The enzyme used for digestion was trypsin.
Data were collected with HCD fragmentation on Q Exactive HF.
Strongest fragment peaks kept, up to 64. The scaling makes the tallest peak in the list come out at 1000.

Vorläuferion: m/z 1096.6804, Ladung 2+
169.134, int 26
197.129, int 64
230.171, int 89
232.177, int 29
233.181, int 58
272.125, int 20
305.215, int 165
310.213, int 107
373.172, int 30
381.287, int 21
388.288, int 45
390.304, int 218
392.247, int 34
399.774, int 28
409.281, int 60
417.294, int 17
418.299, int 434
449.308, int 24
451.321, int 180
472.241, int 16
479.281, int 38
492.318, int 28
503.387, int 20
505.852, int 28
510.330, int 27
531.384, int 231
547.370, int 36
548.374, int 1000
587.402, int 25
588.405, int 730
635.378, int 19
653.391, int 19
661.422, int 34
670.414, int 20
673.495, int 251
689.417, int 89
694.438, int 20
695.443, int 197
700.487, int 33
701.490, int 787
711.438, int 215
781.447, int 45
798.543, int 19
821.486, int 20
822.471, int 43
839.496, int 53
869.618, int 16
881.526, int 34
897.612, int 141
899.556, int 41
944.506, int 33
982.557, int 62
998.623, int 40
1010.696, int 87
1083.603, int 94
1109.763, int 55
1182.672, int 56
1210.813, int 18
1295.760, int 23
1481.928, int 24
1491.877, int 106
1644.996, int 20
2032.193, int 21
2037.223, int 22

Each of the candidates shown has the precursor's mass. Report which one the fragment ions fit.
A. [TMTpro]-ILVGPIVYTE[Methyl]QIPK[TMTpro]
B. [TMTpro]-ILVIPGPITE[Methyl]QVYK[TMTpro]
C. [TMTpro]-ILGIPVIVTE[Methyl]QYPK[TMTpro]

Answer C: [TMTpro]-ILGIPVIVTE[Methyl]QYPK[TMTpro].

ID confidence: 0.90
Ion assignments:
451.321	y1
548.374	y2
711.438	y3
839.496	y4
982.557	y5
1083.603	y6
1182.672	y7
1295.760	y8
1491.877	y10
418.299	b1
531.384	b2
588.405	b3
701.490	b4
798.543	b5
897.612	b6
1010.696	b7
1109.763	b8
1210.813	b9
1481.928	b11
1644.996	b12
821.486	y4-H2O
822.471	y4-NH3
390.304	a1
503.387	a2
673.495	a4
869.618	a6
169.134	internal-PV-CO
197.129	internal-PV
272.125	internal-E[Methyl]Q
310.213	internal-IPV
373.172	internal-TE[Methyl]Q
409.281	internal-PVIV
472.241	internal-VTE[Methyl]Q
510.330	internal-PVIVT
653.391	internal-PVIVTE[Methyl]
305.215	tag ion